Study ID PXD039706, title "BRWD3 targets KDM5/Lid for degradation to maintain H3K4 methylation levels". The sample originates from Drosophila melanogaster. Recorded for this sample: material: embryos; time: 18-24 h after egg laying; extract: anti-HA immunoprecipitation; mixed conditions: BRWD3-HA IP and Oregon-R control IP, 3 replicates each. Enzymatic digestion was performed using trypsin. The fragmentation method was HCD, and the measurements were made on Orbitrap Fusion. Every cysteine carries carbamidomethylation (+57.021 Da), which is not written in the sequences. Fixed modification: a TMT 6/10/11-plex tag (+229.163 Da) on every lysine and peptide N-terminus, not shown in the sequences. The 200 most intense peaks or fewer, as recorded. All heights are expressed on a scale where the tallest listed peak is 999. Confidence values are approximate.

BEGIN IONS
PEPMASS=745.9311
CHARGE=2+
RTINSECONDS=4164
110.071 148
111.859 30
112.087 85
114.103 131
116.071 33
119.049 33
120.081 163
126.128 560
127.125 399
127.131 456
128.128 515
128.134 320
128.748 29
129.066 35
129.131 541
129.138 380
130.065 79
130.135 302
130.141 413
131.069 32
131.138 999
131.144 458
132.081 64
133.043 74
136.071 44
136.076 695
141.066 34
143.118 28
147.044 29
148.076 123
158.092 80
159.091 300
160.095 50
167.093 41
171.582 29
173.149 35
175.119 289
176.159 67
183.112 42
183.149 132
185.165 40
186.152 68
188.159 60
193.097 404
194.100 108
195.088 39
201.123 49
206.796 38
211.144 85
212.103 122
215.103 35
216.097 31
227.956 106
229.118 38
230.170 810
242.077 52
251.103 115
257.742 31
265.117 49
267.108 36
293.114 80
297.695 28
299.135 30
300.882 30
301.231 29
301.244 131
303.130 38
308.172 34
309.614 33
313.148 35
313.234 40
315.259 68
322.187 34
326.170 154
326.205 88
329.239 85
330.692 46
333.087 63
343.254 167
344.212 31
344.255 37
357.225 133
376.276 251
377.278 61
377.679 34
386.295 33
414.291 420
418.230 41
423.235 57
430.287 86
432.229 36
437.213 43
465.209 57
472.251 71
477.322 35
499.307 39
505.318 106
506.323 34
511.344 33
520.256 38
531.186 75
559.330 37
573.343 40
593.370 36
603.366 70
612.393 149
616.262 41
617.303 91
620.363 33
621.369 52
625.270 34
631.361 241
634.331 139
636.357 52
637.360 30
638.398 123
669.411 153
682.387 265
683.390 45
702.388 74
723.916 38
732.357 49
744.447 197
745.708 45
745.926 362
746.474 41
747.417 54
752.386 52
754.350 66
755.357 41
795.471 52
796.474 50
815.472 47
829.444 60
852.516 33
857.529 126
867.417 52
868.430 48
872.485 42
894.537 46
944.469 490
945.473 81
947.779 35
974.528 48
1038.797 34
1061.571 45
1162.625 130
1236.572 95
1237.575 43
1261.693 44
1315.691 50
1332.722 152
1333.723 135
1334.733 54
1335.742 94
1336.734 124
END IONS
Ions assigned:
ion	m/z
y1 +R	175.119
y2 +F	322.187
y3 +T	423.235
y5 +PN	634.331
y9	1061.571
y10 +T	1162.625
b1 +V	329.239
b2 +T	430.287
b4 +SN	631.361
b6 +LL	857.529
y1-NH3	158.092
y4-NH3	520.256
y5-NH3	617.303
b3-H2O	499.307
a1	301.244
a4	603.366
prec++	745.926
immonium R-NH3	112.087
immonium F	120.081
tag ion	230.170
reporter	126.128
reporter	127.125
reporter	127.131
reporter	128.128
reporter	128.134
reporter	129.131
reporter	129.138
reporter	130.135
reporter	130.141
reporter	131.138
reporter	131.144
Possible identities:
#1 VTSNLLPNTFR [99%]
Modified residues: only the fixed ones | Formula: C64[13C]4H112N17[15N]O19 | Explained intensity: 46% | Protein's organism: Drosophila melanogaster | Residues the ladder does not order: S3-N4, P7-N8